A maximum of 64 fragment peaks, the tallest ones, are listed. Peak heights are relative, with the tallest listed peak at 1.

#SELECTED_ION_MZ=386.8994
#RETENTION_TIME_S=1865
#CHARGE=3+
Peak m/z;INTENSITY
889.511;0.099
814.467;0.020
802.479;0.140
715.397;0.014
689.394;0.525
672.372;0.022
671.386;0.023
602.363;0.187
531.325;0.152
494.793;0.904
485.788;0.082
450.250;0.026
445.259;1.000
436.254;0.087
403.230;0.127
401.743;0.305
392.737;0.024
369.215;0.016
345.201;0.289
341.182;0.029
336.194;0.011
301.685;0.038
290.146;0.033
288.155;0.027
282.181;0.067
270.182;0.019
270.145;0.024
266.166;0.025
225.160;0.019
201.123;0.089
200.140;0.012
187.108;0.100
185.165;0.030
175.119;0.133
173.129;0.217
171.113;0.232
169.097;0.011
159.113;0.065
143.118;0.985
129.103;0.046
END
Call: GLVSLSAKIDR
Probability: 0.99
Alternative assignments: none
Modified residues: none | Formula: C50H91N15O16 | Calculated monoisotopic mass: 1157.6768 Da | Cleavages seen: 9 of 10 | Observed mass: 1157.676 Da | Stretches of unproven order: G1-L2
Ions assigned:
y(8)++ 445.259
a(2)+ 143.118
y(9)++ 494.793
y(6)+ 689.394
y(7)++ 401.743
y(6)++ 345.201
b(2)+ 171.113
int(SL-CO) 173.129
y(5)+ 602.363
y(4)+ 531.325
y(7)+ 802.479
y(1)+ 175.119
y(3)+ 403.230
int(VS) 187.108
y(8)+ 889.511
int(SL) 201.123
y(8)-H2O++ 436.254
y(9)-H2O++ 485.788
int(VS-CO) 159.113
y(5)++ 301.685
y(2)+ 290.146
int(SLS) 288.155
y(4)++ 266.166
y(7)-H2O++ 392.737
int(SLS-H2O) 270.145
y(6)-H2O+ 671.386
y(6)-NH3+ 672.372
b(3)+ 270.182
int(AK) 200.140
y(6)-H2O++ 336.194
int(VS-H2O) 169.097

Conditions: Experimental condition: run type: standard. Peptide fragmentation: HCD. Material: synthetic peptides.